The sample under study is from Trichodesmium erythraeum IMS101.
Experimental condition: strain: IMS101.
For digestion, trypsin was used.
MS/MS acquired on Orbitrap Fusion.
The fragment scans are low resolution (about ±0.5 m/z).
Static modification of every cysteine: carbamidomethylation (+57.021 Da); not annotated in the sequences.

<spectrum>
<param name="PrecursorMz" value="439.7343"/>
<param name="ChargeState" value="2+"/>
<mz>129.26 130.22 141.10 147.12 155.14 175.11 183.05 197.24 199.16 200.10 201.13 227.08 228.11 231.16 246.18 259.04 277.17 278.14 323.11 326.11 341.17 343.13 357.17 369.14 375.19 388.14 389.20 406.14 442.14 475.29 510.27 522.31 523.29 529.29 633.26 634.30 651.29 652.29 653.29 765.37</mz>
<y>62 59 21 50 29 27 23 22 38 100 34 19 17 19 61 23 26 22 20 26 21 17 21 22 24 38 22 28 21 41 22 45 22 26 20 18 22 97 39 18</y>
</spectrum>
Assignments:
m/z 147.12: y1 +K
m/z 246.18: y2 +V
m/z 375.19: y3 +E
m/z 522.31: y4 +F
m/z 651.29: y5 +E
m/z 326.11: y5^2
m/z 228.11: b2 +NI
m/z 357.17: b3 +E
m/z 633.26: b5 +FE
m/z 200.10: a2
Proposed peptide: NIEFEVK [98%]
Mods: none | Molecular formula: C40H63N9O13 | Theoretical neutral mass: 877.4545 Da | Intensity explained: 30% | Bonds covered: 5 of 6 | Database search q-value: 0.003 | Residues whose order the peaks leave open: N1-I2